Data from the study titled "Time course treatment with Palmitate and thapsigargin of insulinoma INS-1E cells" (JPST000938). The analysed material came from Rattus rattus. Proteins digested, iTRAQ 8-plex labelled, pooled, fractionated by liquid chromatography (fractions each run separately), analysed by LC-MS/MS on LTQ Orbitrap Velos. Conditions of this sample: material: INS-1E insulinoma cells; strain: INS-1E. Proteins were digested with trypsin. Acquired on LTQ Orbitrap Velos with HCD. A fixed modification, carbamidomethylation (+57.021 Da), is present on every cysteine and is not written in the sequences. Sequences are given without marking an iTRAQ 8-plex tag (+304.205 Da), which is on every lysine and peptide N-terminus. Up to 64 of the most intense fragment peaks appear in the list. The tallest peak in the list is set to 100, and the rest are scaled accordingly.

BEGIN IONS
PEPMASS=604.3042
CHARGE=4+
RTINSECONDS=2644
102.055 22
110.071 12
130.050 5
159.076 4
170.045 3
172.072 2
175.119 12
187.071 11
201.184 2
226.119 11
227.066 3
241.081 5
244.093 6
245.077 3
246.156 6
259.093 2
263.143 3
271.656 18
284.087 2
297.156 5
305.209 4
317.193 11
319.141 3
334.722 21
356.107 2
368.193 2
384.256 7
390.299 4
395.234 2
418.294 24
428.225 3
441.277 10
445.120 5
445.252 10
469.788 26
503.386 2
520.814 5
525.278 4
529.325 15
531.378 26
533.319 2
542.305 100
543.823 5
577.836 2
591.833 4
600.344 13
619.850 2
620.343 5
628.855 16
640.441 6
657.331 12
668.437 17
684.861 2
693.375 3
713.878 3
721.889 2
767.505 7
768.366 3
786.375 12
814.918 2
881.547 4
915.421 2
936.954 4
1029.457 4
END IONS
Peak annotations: y(1)+ = 175.119, y(2)+ = 246.156, y(3)+ = 317.193, y(4)+ = 445.252, y(5)+ = 542.305, y(5)++ = 271.656, y(6)+ = 657.331, y(7)+ = 786.375, y(8)+ = 915.421, y(10)+ = 1029.457, b(1)+ = 418.294, b(2)+ = 531.378, b(3)+ = 668.437, b(3)++ = 334.722, b(4)+ = 767.505, b(4)++ = 384.256, b(5)+ = 881.547, b(5)++ = 441.277, b(6)++ = 469.788, b(8)++ = 600.344, b(9)++ = 628.855, b(10)++ = 693.375, b(11)++ = 721.889, b(13)++ = 814.918, b(15)++ = 936.954, y(4)-NH3+ = 428.225, y(5)-NH3+ = 525.278, y(5)-NH3++ = 263.143, y(7)-H2O+ = 768.366, b(8)-NH3++ = 591.833, b(9)-H2O++ = 619.850, b(9)-NH3++ = 620.343, b(10)-NH3++ = 684.861, a(1)+ = 390.299, a(2)+ = 503.386, a(3)+ = 640.441, int(GE-CO) = 159.076, int(NG) = 172.072, int(GE) = 187.071, int(PQ) = 226.119, int(ED-H2O) = 227.066, int(EE-H2O) = 241.081, int(GEG) = 244.093, int(ED) = 245.077, int(EE) = 259.093, int(PQA) = 297.156, int(NGF) = 319.141, int(PQAA) = 368.193, imm(E) = 102.055, imm(H) = 110.071, tag ion = 305.209
Putative IDs:
#1 ILHVNGFNGEGGEEDPQAAR (very high, 99%)
Modifications: only the fixed ones
Monoisotopic mass: 2413.1929 Da
Mass error: -2.2 ppm
Neutral mass: 2413.188 Da
Residues whose order the peaks leave open: F7-N8